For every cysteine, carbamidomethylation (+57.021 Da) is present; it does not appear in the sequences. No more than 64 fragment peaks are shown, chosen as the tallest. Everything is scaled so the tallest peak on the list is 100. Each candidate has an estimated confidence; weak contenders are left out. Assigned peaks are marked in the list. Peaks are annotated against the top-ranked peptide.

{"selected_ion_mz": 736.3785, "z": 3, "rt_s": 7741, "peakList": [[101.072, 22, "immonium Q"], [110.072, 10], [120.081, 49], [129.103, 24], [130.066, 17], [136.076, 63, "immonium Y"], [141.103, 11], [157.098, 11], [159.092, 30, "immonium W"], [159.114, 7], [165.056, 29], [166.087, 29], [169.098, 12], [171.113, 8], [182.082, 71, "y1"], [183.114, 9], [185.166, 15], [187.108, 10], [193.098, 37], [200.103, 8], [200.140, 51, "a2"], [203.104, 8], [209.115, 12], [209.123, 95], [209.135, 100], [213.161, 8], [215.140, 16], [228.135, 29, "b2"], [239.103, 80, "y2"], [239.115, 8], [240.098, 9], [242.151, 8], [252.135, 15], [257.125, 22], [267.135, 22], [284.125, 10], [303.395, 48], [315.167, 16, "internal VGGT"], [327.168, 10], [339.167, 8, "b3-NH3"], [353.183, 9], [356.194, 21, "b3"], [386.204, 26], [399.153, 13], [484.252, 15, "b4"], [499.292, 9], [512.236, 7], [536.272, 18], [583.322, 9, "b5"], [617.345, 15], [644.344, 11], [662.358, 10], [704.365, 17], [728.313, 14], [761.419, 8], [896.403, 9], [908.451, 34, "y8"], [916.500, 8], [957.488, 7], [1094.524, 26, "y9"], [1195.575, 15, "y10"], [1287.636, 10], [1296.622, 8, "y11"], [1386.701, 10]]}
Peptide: NIQQVGGTLTTWGDRELVGY - 99%
Mods: none; Chemical formula: C97H151N27O32; Mass error: +5.4 ppm; Matched intensity: 36%; Cleavages seen: 10 of 19; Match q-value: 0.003; Organism: Drosophila melanogaster; Neutral mass: 2206.114 Da

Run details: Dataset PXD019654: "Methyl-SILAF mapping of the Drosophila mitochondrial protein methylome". Source organism: Drosophila melanogaster. The protein sample was treated with trypsin for digestion. The peptide ions were fragmented by HCD.